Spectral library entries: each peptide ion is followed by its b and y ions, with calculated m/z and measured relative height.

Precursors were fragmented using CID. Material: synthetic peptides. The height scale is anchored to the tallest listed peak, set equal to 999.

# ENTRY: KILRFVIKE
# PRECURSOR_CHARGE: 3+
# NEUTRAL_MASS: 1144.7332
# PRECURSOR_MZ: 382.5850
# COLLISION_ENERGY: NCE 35
|M/Z|Intensity|ion|
|---:|---:|---:|
|148.060|150|y1|
|195.123|10|y3²⁺|
|242.186|40|b2|
|244.658|10|y4²⁺|
|256.189|10|b4²⁺|
|276.155|40|y2|
|318.192|30|y5²⁺|
|329.724|30|b5²⁺|
|355.270|50|b3|
|389.239|30|y3|
|435.800|70|b7²⁺|
|452.784|709|y7²⁺|
|488.308|30|y4|
|499.847|150|b8²⁺|
|509.326|999|y8²⁺|
|635.376|30|y5|
|757.508|30|b6|
|870.592|50|b7|

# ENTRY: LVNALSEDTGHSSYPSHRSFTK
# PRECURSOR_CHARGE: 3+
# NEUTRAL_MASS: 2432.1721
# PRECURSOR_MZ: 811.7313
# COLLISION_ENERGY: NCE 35
|M/Z|Intensity|ion|
|---:|---:|---:|
|327.203|30|b3|
|395.229|10|y3|
|398.240|50|b4|
|480.257|40|y8²⁺|
|511.324|30|b5|
|561.788|20|y9²⁺|
|598.356|20|b6|
|605.304|20|y10²⁺|
|638.362|20|y5|
|648.820|50|y11²⁺|
|656.312|10|b13²⁺|
|717.350|30|y12²⁺|
|727.398|10|b7|
|737.844|40|b14²⁺|
|745.860|60|y13²⁺|
|775.421|60|y6|
|786.370|20|b15²⁺|
|796.384|200|y14²⁺|
|842.425|20|b8|
|853.898|120|y15²⁺|
|862.453|20|y7|
|898.416|20|b17²⁺|
|918.419|200|y16²⁺|
|943.473|10|b9|
|959.506|90|y8|
|961.935|999|y17²⁺|
|1018.477|559|y18²⁺|
|1019.982|50|b19²⁺|
|1053.996|250|y19²⁺|
|1093.517|20|b20²⁺|
|1111.017|889|y20²⁺|
|1122.569|10|y9|
|1137.553|20|b11|
|1144.041|10|b21²⁺|
|1160.551|30|y21²⁺|
|1474.681|20|b14|

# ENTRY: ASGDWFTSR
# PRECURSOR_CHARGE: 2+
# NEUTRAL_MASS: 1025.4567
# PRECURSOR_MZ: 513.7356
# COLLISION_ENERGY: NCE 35
|M/Z|Intensity|ion|
|---:|---:|---:|
|159.076|190|b2|
|175.119|80|y1|
|216.098|20|b3|
|262.151|240|y2|
|331.125|430|b4|
|348.677|90|y5²⁺|
|363.199|829|y3|
|406.190|30|y6²⁺|
|434.701|130|y7²⁺|
|478.217|509|y8²⁺|
|510.267|40|y4|
|517.204|10|b5|
|664.273|280|b6|
|696.346|869|y5|
|765.320|80|b7|
|811.373|180|y6|
|852.352|30|b8|
|868.395|999|y7|
|955.427|60|y8|

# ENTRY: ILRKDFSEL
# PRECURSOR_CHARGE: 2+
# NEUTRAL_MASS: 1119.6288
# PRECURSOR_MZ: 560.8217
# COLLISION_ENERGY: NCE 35
|M/Z|Intensity|ion|
|---:|---:|---:|
|227.175|70|b2|
|261.145|50|y2|
|348.177|40|y3|
|369.687|20|y6²⁺|
|383.277|110|b3|
|387.237|70|b6²⁺|
|430.753|130|b7²⁺|
|447.738|50|y7²⁺|
|495.245|999|y4|
|504.280|969|y8²⁺|
|511.371|110|b4|
|626.398|330|b5|
|738.367|80|y6|
|773.467|320|b6|
|860.499|210|b7|
|894.468|90|y7|
|989.541|70|b8|
|1007.552|40|y8|

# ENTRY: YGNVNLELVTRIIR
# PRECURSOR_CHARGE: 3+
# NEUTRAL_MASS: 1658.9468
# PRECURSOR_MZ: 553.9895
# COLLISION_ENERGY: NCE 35
|M/Z|Intensity|ion|
|---:|---:|---:|
|221.092|90|b2|
|329.722|30|y5²⁺|
|335.135|120|b3|
|379.256|30|y6²⁺|
|401.287|20|y3|
|434.203|80|b4|
|435.798|130|y7²⁺|
|500.319|230|y8²⁺|
|548.246|70|b5|
|557.388|50|y4|
|613.883|999|y10²⁺|
|661.330|10|b6|
|663.417|260|y11²⁺|
|720.438|769|y12²⁺|
|748.949|699|y13²⁺|

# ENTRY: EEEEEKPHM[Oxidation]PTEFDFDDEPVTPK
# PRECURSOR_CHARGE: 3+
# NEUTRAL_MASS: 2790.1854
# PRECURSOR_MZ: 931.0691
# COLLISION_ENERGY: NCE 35
|M/Z|Intensity|ion|
|---:|---:|---:|
|345.213|150|y3|
|387.661|25|b6²⁺|
|388.135|150|b3|
|436.188|25|b7²⁺|
|504.717|50|b8²⁺|
|517.178|50|b4|
|524.253|50|y9²⁺|
|541.334|649|y5|
|578.235|150|b9²⁺|
|626.761|50|b10²⁺|
|646.220|150|b5|
|655.301|100|y11²⁺|
|670.377|549|y6|
|677.285|150|b11²⁺|
|719.822|50|y12²⁺|
|741.806|300|b12²⁺|
|770.346|75|y13²⁺|
|774.315|250|b6|
|785.404|500|y7|
|815.341|350|b13²⁺|
|818.872|824|y14²⁺|
|871.368|200|b7|
|872.854|375|b14²⁺|
|892.390|624|y15²⁺|
|900.431|549|y8|
|960.920|150|y16²⁺|
|1003.902|125|b16²⁺|
|1008.427|175|b8|
|1009.446|999|y17²⁺|
|1047.499|924|y9|
|1061.415|599|b17²⁺|
|1073.494|624|y18²⁺|
|1125.936|475|b18²⁺|
|1138.015|400|y19²⁺|
|1155.462|325|b9|
|1162.526|575|y10|
|1174.463|50|b19²⁺|
|1202.536|325|y20²⁺|
|1223.997|200|b20²⁺|
|1252.515|50|b10|
|1267.057|624|y21²⁺|
|1274.521|649|b21²⁺|
|1309.595|575|y11|
|1323.047|125|b22²⁺|
|1331.579|100|y22²⁺|
|1353.563|25|b11|
|1438.637|175|y12|
|1636.738|425|y14|

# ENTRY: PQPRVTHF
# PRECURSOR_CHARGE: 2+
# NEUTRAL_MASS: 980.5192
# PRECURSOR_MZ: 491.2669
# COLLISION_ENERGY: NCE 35
|M/Z|Intensity|ion|
|---:|---:|---:|
|166.086|40|y1|
|226.119|470|b2|
|303.145|60|y2|
|323.171|20|b3|
|378.711|20|y6²⁺|
|404.193|40|y3|
|408.727|719|b7²⁺|
|442.741|70|y7²⁺|
|479.272|90|b4|
|503.261|20|y4|
|578.341|40|b5|
|679.389|80|b6|
|756.415|999|y6|
|816.448|90|b7|